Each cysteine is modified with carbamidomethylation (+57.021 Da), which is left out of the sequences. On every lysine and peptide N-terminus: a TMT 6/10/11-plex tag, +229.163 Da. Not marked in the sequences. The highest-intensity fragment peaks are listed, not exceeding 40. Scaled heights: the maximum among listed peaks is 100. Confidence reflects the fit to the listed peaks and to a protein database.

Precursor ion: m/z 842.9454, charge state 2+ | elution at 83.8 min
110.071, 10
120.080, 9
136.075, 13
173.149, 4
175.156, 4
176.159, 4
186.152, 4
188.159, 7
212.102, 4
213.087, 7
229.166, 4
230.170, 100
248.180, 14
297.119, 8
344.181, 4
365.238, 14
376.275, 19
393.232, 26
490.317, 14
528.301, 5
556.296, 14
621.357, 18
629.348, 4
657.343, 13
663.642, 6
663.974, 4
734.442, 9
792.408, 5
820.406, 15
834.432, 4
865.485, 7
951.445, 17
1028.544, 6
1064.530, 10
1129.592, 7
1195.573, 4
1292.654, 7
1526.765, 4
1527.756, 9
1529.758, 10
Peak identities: immonium Y at 136.075 | intact tag at 230.170 | a1 at 365.238 | y1 at 376.275 | b1 at 393.232 | y2 at 490.317 | a2 at 528.301 | b2 at 556.296 | y3 at 621.357 | a3 at 629.348 | b3 at 657.343 | y4 at 734.442 | a4 at 792.408 | b4 at 820.406 | precursor-NH3++ at 834.432 | y5 at 865.485 | b5 at 951.445 | y6 at 1028.544 | b6 at 1064.530 | y7 at 1129.592 | b7 at 1195.573 | y8 at 1292.654
Best hit: YYTYMIMNK
Chance of being right: 99%
Modifications: only the fixed ones | Mass error: -0.5 ppm | Backbone bonds with an ion: 8 of 8 | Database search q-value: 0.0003 | From protein: Complement C3 (C3, Q2UVX4) | Precursor neutral mass: 1683.876 Da | Residues whose order the peaks leave open: none

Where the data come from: Sample source (organism): Bos taurus. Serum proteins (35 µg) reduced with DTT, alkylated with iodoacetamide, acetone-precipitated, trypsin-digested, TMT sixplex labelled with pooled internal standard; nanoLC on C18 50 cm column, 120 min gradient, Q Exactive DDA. The sample: material: serum; time: 12-24 h after calving; mixed groups: retained placenta and physiologic puerperium samples plus pooled internal standard. Cleaved with trypsin. Spectra were acquired on Q Exactive.